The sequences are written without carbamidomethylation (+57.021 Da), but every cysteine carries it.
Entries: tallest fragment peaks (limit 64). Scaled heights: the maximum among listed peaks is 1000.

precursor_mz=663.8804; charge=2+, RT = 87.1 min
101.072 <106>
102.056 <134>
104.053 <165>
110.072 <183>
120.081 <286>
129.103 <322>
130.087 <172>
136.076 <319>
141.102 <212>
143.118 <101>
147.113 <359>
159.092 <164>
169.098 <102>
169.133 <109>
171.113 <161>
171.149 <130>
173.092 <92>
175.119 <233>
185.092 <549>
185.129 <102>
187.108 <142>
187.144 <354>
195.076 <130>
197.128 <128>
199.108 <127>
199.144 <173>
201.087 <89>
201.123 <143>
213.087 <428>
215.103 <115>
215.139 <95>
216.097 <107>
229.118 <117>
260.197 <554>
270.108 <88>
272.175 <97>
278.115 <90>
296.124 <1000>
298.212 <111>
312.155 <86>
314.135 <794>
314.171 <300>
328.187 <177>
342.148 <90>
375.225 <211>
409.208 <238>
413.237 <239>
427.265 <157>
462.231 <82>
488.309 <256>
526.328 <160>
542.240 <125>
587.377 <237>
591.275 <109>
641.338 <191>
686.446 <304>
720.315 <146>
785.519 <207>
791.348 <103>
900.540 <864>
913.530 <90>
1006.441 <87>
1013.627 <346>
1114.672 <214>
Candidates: {"DPTIDVVVLDIK": 0.99}
Explained intensity: 71% | Bonds covered: 10 of 11 | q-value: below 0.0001 | Observed mass: 1325.746 Da
Assigned peaks: b3-H2O 296.124; y8 900.540; b3 314.135; y2 260.197; a2 185.092; b2 213.087; y1 147.113; int. TI-CO 187.144; y9 1013.627; y1-H2O 129.103; y6 686.446; int. DVV 314.171; y4 488.309; int. DVVV 413.237; b4-H2O 409.208; y5 587.377; y10 1114.672; y3 375.225; y7 785.519; int. IDV 328.187; int. VV 199.144; y1-NH3 130.087; int. PT-CO 171.113; int. ID-CO 201.123; int. DV-CO 187.108; int. VV-CO 171.149; b2-H2O 195.076; int. TI-H2O 197.128; int. PT 199.108; b5 542.240; int. ID 229.118; int. DV 215.103; int. VVV 298.212; int. TI 215.139
Looks chimeric with: LWSQALLAVNTAEEEASR (3+), giving y1 175.119; y4 462.231; y5 591.275; y6 720.315; y7 791.348; y9 1006.441

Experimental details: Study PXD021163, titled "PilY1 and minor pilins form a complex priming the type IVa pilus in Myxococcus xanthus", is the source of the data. Taxon: Myxococcus xanthus DK 1622. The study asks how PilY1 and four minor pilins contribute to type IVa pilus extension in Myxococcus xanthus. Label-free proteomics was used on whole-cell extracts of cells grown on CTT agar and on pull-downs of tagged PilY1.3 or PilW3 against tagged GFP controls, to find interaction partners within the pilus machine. Conditions of this sample: strain: DK1622 derivative. Proteins were digested with trypsin. The experiment used Q Exactive as its mass spectrometer.